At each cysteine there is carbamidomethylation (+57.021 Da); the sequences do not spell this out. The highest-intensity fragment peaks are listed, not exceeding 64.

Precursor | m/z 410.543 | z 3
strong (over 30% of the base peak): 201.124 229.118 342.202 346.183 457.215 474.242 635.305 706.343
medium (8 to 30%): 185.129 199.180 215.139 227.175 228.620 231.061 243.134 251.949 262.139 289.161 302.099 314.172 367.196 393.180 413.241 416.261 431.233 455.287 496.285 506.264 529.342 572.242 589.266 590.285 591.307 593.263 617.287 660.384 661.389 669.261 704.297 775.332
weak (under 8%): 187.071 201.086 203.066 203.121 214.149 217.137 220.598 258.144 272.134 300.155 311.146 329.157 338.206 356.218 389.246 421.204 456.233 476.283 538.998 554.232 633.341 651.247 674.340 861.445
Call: VEILAN(deam)DQGNR
Chance of being right: 0.50
Other contenders: VEIIAN(deam)DQGNR 0.50
The sequence fits with Ile and with Leu.
Precursor neutral mass: 1228.607 Da
Marked peaks (best match): 289.161 is y2, 346.183 is y3, 474.242 is y4, 589.266 is y5, 704.297 is y6, 775.332 is y7, 229.118 is b2, 342.202 is b3, 455.287 is b4, 272.134 is y2-NH3, 329.157 is y3-NH3, 456.233 is y4-H2O, 457.215 is y4-NH3, 572.242 is y5-NH3, 201.124 is a2, 185.129 is int LA, 187.071 is int AN(deam), 199.180 is int IL-CO, 203.066 is int N(deam)D-CO, 215.139 is int EI-CO, 227.175 is int IL, 231.061 is int N(deam)D, 243.134 is int EI, 300.155 is int LAN(deam), 302.099 is int AN(deam)D, 338.206 is int EIL-H2O, 356.218 is int EIL, 413.241 is int ILAN(deam)

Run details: Sample origin: Homo sapiens. The study asks which proteins released by acute myeloid leukemia blasts, as soluble secretome or in extracellular vesicles such as exosomes, might mediate apoptosis resistance in the bone marrow microenvironment. This part holds Q Exactive runs of AML exosome preparations. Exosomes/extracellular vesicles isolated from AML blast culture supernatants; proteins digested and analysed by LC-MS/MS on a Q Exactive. Sample details: material: exosomes (extracellular vesicles) from AML blasts; clinical group: acute myeloid leukemia; method: LC-MS/MS, Q Exactive. Cleaved with trypsin. Fragmentation = HCD.